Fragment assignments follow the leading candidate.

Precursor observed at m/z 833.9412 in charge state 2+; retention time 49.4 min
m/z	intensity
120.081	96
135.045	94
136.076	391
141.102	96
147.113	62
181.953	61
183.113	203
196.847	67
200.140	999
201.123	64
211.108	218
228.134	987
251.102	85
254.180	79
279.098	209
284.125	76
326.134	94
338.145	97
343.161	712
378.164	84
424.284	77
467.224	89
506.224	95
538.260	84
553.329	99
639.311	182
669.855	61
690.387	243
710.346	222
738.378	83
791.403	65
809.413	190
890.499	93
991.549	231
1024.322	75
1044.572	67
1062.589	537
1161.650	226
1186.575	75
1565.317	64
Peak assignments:
- 136.076: imm. Y
- 183.113: int. SI-H2O
- 200.140: a_2
- 201.123: int. SI
- 211.108: b_2-NH3
- 228.134: b_2
- 251.102: int. DY-CO
- 254.180: y_2
- 279.098: int. DY
- 326.134: b_3-NH3
- 338.145: int. HEA
- 343.161: b_3
- 378.164: int. DYV
- 424.284: y_4
- 467.224: int. SIHE
- 506.224: b_4
- 553.329: y_5
- 690.387: y_6
- 890.499: y_8
- 991.549: y_9
- 1044.572: y_10-H2O
- 1062.589: y_10
- 1161.650: y_11
Candidate peptides: {"NLDYVATSIHEAVTK[Label:13C(6)]": "99%"}
Modified residues: a heavy SILAC label on K15; Chemical formula: C67[13C]6H117N19O25; Intensity explained: 78%; Source protein: Aspartate aminotransferase, cytoplasmic (Got1, P05201); Neutral mass: 1665.868 Da

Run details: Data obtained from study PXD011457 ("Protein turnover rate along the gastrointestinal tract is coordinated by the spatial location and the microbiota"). Species sampled: Mus musculus. Epithelial cells were lysed in boiling SDS buffer, digested with LysC by FASP and fractionated by SAX into pH fractions. Mucus samples were prepared by FASP with guanidinium chloride. Analysis was by nanoLC-MS/MS on a Q Exactive. Conditions of this sample: treatment: germ-free. Which fragmentation method? HCD.